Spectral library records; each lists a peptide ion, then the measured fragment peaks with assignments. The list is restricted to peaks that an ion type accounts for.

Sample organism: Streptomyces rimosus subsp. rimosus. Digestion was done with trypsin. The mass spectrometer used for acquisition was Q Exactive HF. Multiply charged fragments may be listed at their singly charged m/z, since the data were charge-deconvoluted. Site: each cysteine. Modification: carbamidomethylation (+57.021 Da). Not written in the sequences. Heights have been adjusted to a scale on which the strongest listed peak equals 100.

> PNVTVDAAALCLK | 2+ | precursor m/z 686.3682
129.103 16 y1-H2O
147.113 11 y1
173.129 42 int VT-CO
184.109 11 a2
201.124 20 int VT
212.104 100 b2
311.173 32 b3
394.210 11 b4-H2O
412.222 10 b4
420.228 22 y3
533.315 15 y4
604.355 11 y5
675.391 11 y6
746.426 17 y7
861.452 30 y8
960.521 24 y9
1061.570 37 y10
1160.636 15 y11
Reliability: firm

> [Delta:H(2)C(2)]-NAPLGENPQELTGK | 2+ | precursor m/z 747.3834
113.072 33 a1
129.103 55 y1-H2O
141.066 23 b1
147.113 22 y1
184.109 75 a2
204.135 19 y2
212.103 54 b2
305.183 16 y3
772.423 50 y7
886.468 15 y8
1072.529 62 y10
1185.614 23 y11
1282.666 100 y12
Reliability: good

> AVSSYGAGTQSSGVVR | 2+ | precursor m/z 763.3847
136.076 17 Y immonium
143.118 28 a2
171.113 31 b2
175.119 16 y1
240.135 4 b3-H2O
258.146 9 b3
274.188 7 y2
327.167 13 b4-H2O
500.761 4 y11-H2O²⁺
517.310 7 y5
604.342 17 y6
732.400 17 y7
833.450 14 y8
890.470 65 y9
961.508 28 y10
1000.519 4 y11-H2O
1018.529 100 y11
1268.630 8 y13
1355.658 25 y14
Reliability: firm